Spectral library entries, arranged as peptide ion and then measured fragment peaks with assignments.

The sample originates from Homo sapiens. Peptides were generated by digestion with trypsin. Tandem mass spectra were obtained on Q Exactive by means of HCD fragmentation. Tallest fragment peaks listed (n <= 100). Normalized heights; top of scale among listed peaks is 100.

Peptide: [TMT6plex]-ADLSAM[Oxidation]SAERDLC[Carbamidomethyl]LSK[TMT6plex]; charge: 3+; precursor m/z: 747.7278
120.081	3	?
133.428	2	?
138.061	2	?
152.882	2	?
155.677	2	?
167.250	2	?
172.108	3	?
175.119	6	?
183.150	2	?
188.636	2	?
190.671	3	?
200.139	2	?
208.784	2	?
213.645	2	?
223.650	2	?
223.902	2	?
230.170	47	cleaved tag
242.269	3	?
248.180	15	?
273.212	4	a1
283.140	4	?
288.203	4	?
301.207	6	b1
343.252	4	?
345.197	4	?
376.276	19	y1
382.208	4	?
386.796	3	?
416.233	27	b2
421.583	3	?
430.285	4	?
443.763	3	?
462.784	3	?
463.307	14	y2
473.327	11	?
476.432	3	?
560.820	12	y7^2
576.390	6	y3
616.343	6	b4
660.863	4	y9^2
687.392	5	b5
704.380	4	y10^2
708.361	5	?
711.714	4	?
726.059	6	?
726.392	100	prec-CH4SO^3
729.414	7	?
736.424	4	y4
742.388	5	?
881.977	5	?
924.951	4	b15-NH3^2
964.529	4	y6
974.501	5	?
976.887	4	?
989.349	4	?
1002.510	6	?
1010.524	18	?
1011.522	21	?
1012.028	30	?
1058.535	4	?
1134.083	4	?
1442.569	4	?
1635.470	4	?
1756.041	5	?
2211.024	4	?
Reliability: 99%

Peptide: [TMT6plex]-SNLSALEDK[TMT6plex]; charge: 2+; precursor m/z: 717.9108
124.841	1	?
147.587	2	?
153.740	1	?
155.126	2	?
173.149	4	?
174.507	1	?
175.119	5	?
175.156	3	?
186.153	2	?
188.159	5	?
190.310	2	?
220.150	2	?
224.768	2	?
230.170	100	cleaved tag
230.182	3	?
230.489	2	?
237.154	2	?
248.180	28	?
256.698	2	?
286.073	2	?
288.111	2	?
289.206	3	a1
290.682	2	?
315.259	5	?
317.203	9	b1
322.549	2	?
336.490	2	?
343.254	14	?
345.197	5	?
356.811	2	?
357.010	2	?
376.275	38	y1
431.246	9	b2
433.296	4	?
442.323	3	?
447.315	2	?
450.659	3	?
470.764	2	?
471.312	3	?
491.301	2	y2
516.334	4	a3
520.328	4	?
521.332	5	?
544.328	4	b3
591.366	4	?
600.356	4	?
620.341	3	y3
628.388	4	?
631.360	12	b4
677.992	3	?
686.399	4	?
687.388	8	?
701.406	3	?
702.400	11	b5
705.456	3	?
730.398	11	?
733.428	4	y4
766.661	2	?
815.485	9	b6
843.484	10	?
868.046	3	?
870.183	3	?
891.497	9	y6
914.519	3	?
944.526	3	b7
1059.554	11	b8
1092.598	3	?
1118.626	3	y8
1124.599	3	?
1184.746	3	?
1205.667	3	?
1275.726	4	?
1276.702	14	?
1277.712	21	?
1279.566	3	?
1280.698	17	?
Reliability: 99%

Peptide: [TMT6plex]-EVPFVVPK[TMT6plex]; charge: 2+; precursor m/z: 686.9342
120.081	7	immonium F
136.076	6	?
158.092	1	?
173.149	2	?
175.119	5	?
176.160	4	?
186.153	2	?
188.160	3	?
197.129	2	internal VP
217.134	5	internal PF-CO
230.170	49	cleaved tag
245.128	13	internal PF
247.143	1	internal FV
248.181	20	?
287.191	1	?
315.203	2	?
316.200	4	?
319.210	2	?
331.218	19	a1
344.197	16	internal VPF
358.228	2	?
359.213	74	b1
376.276	20	y1
400.276	3	?
415.271	3	?
430.286	22	a2
443.265	6	internal VPFV
458.281	45	b2
463.307	1	?
472.325	1	?
473.328	100	y2
499.344	4	?
555.334	3	b3
555.405	3	?
563.671	4	?
564.002	2	?
572.397	15	y3
573.001	2	?
644.343	2	?
671.468	5	y4
674.409	5	a4
702.403	13	b4
729.400	2	?
773.476	7	a5
787.441	2	?
801.470	17	b5
818.536	2	y5
872.539	1	a6
900.538	10	b6
915.587	14	y6
1113.595	1	?
1215.733	3	?
Reliability: 99%

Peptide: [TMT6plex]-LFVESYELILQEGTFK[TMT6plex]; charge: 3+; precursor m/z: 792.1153
120.081	3	immonium F
121.949	2	?
121.955	2	?
122.066	1	?
136.076	34	immonium Y
173.150	1	?
176.160	2	?
188.160	2	?
195.077	1	?
199.072	2	?
199.181	5	internal LI-CO
208.097	1	?
212.103	2	?
213.087	1	?
215.139	2	internal EL-CO
223.108	5	internal SY-CO
225.124	4	internal EL-H2O
227.176	4	internal LI
230.114	2	internal QE-CO
230.170	26	cleaved tag
240.098	3	internal QE-H2O
241.082	5	?
242.150	9	internal LQ
243.134	2	internal EL
248.181	1	?
251.103	3	internal SY
258.109	5	internal QE
276.087	1	?
293.113	9	internal YE
297.119	1	internal QEG-H2O
298.104	1	?
315.130	1	internal QEG
315.260	4	a1
330.270	1	?
332.205	1	y4-H2O^2
343.255	12	b1
359.249	1	y1-NH3
359.720	2	?
362.135	1	internal ESY-H2O
371.192	3	internal LQE
375.273	2	?
376.276	45	y1
380.144	4	internal ESY
381.140	2	?
394.231	7	?
403.237	3	?
451.750	2	?
460.756	4	y6-H2O^2
462.327	2	a2
475.763	9	?
484.768	2	?
490.323	19	b2
522.341	1	?
523.345	31	y2
540.282	1	?
549.290	5	?
561.397	3	a3
589.392	21	b3
606.381	1	y3-H2O
624.392	15	y3
663.404	8	y4-H2O
680.412	2	?
681.414	52	y4
690.440	2	a4
717.429	1	?
718.434	36	b4
774.431	1	?
777.472	2	a5
787.456	28	b5-H2O
804.465	2	?
805.467	44	b5
809.455	1	?
810.457	27	y5
902.494	2	?
903.483	3	?
920.504	5	y6-H2O
921.490	11	y6-NH3
938.515	15	y6
940.534	8	a6
950.520	12	b6-H2O
967.528	1	?
968.530	24	b6
1016.564	3	?
1033.590	3	y7-H2O
1051.600	10	y7
1069.577	10	a7
1079.561	2	b7-H2O
1096.571	4	?
1097.572	100	b7
1164.672	2	?
1182.662	4	a8
1192.642	1	b8-H2O
1209.660	2	?
1210.656	40	b8
1295.745	1	a9
1323.741	7	b9
1436.818	2	b10
Reliability: 99%

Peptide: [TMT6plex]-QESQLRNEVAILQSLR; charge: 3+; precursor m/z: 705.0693
120.081	6	?
158.092	23	y1-NH3
173.128	18	internal SL-CO
175.119	92	y1
187.108	5	?
198.087	8	?
201.124	12	internal SL
230.170	95	cleaved tag
242.149	7	internal QL
244.093	13	internal NE
248.181	17	?
253.166	6	?
271.176	20	y2-NH3
288.204	6	y2
330.234	15	a1
358.208	13	y3-NH3
358.229	24	b1
365.239	8	?
375.235	6	y3
376.276	47	?
385.206	14	?
459.277	5	a2
463.308	5	?
486.276	23	b6^2
487.272	35	b2
490.320	15	?
499.279	6	?
503.294	21	y4
515.303	14	?
523.345	52	?
534.785	6	b7-NH3^2
543.796	5	?
548.874	16	?
556.291	5	b3-H2O
574.303	24	b3
575.783	8	?
593.822	31	?
599.306	16	b8-NH3^2
607.819	47	b8^2
616.379	40	y5
629.346	27	?
632.325	7	?
649.357	5	?
657.354	33	b9^2
674.368	8	a4
684.352	7	b4-H2O
688.870	6	?
692.873	100	b10^2
695.400	7	?
699.397	22	prec-NH3^3
700.383	17	?
702.360	58	b4
709.451	6	?
729.462	26	y6
730.395	6	?
735.418	8	?
739.393	15	?
749.415	73	b11^2
769.405	8	?
772.415	8	?
787.415	25	?
797.448	6	?
800.498	63	y7
803.413	10	?
805.956	32	b12^2
813.967	24	y14^2
814.470	28	y14^2 isotope
815.451	28	b5
837.503	6	?
838.937	17	?
856.488	5	?
869.985	17	b13^2
870.488	26	b13^2 isotope
878.988	21	?
886.481	7	?
899.568	46	y8
903.458	7	?
904.998	7	?
913.504	7	b14^2
942.520	17	?
954.518	7	b6-NH3
955.519	7	b6-NH3 isotope
970.031	15	?
970.530	25	?
978.038	7	?
978.536	67	?
979.039	90	?
1010.600	5	y9-H2O
1028.610	20	y9
1068.573	5	b7-NH3
1124.655	7	?
1142.652	29	y10
1143.662	31	y10 isotope
1175.573	13	?
1176.576	16	?
1197.606	8	b8-NH3
1282.729	13	?
1313.705	7	b9
1394.810	5	y12-NH3
2091.771	6	?
Reliability: 99%